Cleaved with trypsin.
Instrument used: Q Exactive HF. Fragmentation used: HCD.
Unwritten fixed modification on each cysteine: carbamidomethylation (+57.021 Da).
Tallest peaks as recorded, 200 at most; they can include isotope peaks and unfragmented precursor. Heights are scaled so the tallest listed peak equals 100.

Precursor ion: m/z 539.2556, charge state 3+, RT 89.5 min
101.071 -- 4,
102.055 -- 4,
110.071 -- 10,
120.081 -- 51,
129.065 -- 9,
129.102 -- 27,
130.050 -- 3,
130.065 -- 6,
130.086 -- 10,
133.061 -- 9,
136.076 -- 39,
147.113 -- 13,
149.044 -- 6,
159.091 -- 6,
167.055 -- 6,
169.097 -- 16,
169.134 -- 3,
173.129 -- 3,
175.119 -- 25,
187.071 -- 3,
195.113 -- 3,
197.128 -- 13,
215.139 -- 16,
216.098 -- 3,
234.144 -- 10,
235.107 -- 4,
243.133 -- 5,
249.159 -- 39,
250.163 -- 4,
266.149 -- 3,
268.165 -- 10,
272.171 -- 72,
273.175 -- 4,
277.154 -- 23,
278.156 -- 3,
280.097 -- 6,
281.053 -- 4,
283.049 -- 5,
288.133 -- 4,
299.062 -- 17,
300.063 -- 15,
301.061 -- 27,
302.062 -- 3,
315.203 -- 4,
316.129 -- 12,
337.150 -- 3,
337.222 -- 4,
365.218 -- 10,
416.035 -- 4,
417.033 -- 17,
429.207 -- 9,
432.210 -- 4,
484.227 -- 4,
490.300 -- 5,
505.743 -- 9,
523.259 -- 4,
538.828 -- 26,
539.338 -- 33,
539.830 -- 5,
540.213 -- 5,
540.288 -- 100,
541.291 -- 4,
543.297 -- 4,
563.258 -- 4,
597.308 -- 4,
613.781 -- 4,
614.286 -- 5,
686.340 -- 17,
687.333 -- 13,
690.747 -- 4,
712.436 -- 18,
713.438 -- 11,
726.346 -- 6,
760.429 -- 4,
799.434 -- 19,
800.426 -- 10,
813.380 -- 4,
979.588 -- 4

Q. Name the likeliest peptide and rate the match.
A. EIFTDFHELHGDR (99%)

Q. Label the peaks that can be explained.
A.
- imm F, 120.081
- y1, 175.119
- a2, 215.139
- imm H, 110.071
- y8²⁺, 505.743
- y6, 726.346
- y10²⁺ 13C, 614.286
- b2, 243.133
- y7²⁺, 432.210
- y4, 484.227
- y9²⁺, 563.258
- y10²⁺, 613.781
- a1, 102.055
- y5, 597.308

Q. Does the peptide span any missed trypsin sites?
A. It has none.

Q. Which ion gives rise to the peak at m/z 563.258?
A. The annotation at m/z 563.258 is y9²⁺, which stands for the last 9 residues (DFHELHGDR), charge 2+.

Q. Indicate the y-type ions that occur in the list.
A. y1, y4, y5, y6, y7, y8, y9 and y10.